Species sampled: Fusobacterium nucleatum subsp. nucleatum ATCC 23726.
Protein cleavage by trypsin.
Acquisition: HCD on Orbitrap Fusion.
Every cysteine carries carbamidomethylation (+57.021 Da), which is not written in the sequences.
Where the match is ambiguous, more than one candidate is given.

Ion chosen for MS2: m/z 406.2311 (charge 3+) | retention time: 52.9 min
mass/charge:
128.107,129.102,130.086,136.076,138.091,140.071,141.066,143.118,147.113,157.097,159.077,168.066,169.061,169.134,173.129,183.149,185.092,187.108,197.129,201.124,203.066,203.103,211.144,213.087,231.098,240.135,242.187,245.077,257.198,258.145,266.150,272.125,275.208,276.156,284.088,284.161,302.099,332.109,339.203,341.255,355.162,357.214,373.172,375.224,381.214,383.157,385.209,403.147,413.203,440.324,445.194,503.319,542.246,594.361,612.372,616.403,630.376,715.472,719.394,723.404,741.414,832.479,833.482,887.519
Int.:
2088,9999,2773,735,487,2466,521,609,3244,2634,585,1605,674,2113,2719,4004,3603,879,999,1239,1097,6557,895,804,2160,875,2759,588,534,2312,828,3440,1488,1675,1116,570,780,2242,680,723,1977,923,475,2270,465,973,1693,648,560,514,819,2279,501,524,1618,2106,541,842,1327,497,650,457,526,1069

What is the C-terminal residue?
K, lysine.

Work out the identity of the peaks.
y1 +K (147.113); y2 +E (276.156); y3 +V (375.224); y4 +K (503.319); y5 +L (616.403); y6 +V (715.472); y8 +GD (887.519); b2 +VT (201.124); y1-H2O (129.102); y1-NH3 (130.086); y2-H2O (258.145); y3-H2O (357.214); a2 (173.129); int. GDV (272.125); int. EGD-H2O (284.088); int. EGD (302.099); int. VLK (341.255); int. GDVL (385.209); int. TEGD (403.147); int. VLKV (440.324)

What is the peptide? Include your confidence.
VTEGDVLKVEK (prob. 99%)
Likely interfering peptide: SPVPISDEIKK (3+), giving b2 (185.092); y2 (275.208); b3 (284.161); b4 (381.214); y6 (719.394); y7 (832.479)